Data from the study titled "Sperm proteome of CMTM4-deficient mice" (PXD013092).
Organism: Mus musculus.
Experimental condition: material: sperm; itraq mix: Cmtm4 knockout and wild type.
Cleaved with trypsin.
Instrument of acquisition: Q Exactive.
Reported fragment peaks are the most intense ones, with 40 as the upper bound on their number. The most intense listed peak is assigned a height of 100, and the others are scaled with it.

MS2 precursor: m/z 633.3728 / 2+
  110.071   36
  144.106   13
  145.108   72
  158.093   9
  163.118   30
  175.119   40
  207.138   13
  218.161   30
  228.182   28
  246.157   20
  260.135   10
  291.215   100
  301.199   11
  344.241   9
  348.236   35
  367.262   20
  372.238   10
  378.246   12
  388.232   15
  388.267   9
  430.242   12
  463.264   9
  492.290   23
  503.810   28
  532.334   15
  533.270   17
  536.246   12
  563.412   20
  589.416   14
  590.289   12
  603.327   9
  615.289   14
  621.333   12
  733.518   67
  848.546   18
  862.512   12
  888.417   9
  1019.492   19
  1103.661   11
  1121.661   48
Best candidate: (+144.10)-DK(+144.10)LEGGSK(+144.10) - 0.99
Formula: C46[13C]9H96N13[15N]3O17; Mass error: -3.3 ppm; From protein: A-kinase anchor protein 4 (Akap4, Q60662); Precursor neutral mass: 1264.731 Da; Order taken from the database: none
Identified fragments:
145.11: cleaved tag
260.14: b1
291.22: y1
378.25: y2
492.29: y4
503.81: y7 2+
532.33: b2
603.33: y5-H2O
621.33: y5